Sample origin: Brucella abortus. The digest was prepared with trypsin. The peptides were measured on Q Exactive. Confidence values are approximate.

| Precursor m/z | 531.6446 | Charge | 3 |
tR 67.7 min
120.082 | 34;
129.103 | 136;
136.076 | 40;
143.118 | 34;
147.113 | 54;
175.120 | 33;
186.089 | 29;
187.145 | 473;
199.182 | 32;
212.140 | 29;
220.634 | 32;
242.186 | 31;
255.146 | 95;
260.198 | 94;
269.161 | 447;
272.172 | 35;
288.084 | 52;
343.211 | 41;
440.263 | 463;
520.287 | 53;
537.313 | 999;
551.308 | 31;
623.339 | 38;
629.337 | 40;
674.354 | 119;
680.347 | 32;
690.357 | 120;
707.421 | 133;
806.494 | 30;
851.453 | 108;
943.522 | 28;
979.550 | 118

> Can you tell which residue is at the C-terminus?
Arginine, R.

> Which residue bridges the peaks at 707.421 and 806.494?
The peaks are 99.073 apart, matching valine (V) with residue mass 99.068.

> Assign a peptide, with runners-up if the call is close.
LLGQFDLVGIPPAPR
Est. probability: 0.99

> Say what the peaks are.
537.31: y5
440.26: y4
269.16: y5^2
707.42: y7
674.35: b6
255.15: y2-NH3
520.29: y5-NH3
343.21: y3
272.17: y2
120.08: imm(F)
175.12: y1
220.63: y4^2
199.18: a2
806.49: y8
186.09: internal GQ
943.52: b9

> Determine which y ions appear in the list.
y1, y2, y3, y4, y5, y7 and y8.